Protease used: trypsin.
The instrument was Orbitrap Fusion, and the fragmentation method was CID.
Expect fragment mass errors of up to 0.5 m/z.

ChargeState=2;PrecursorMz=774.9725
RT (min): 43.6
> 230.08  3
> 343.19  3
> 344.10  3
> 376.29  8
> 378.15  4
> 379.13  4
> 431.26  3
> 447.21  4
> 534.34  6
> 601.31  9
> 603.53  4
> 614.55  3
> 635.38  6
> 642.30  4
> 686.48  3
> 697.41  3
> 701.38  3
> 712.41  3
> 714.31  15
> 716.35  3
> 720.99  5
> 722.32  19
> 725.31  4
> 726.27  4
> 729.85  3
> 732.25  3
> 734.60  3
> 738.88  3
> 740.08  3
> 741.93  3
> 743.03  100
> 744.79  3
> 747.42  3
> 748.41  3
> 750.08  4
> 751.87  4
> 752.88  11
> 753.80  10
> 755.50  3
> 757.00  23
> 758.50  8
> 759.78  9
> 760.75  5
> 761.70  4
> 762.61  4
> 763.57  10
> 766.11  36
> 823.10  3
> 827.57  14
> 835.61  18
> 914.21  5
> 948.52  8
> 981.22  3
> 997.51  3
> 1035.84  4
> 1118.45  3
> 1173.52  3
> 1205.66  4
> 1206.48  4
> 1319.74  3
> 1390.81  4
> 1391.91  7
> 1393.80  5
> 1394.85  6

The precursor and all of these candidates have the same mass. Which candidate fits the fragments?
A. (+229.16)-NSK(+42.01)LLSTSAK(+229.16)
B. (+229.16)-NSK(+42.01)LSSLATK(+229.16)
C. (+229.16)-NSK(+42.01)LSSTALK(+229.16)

Best fit: A
b and y ions matched to peaks: 17 for A, 12 for B and 12 for C.

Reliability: almost certain, 99%
Fragment ions:
m/z 344.10: b1
m/z 376.29: y1
m/z 431.26: b2
m/z 447.21: y2
m/z 534.34: y3
m/z 601.31: b3
m/z 603.53: y9²⁺
m/z 635.38: y4
m/z 686.48: a4
m/z 697.41: b4-NH3
m/z 714.31: b4
m/z 722.32: y5
m/z 766.11: p-H2O²⁺
m/z 827.57: b5
m/z 835.61: y6
m/z 948.52: y7
m/z 997.51: b7-H2O
m/z 1173.52: b9
m/z 1205.66: y9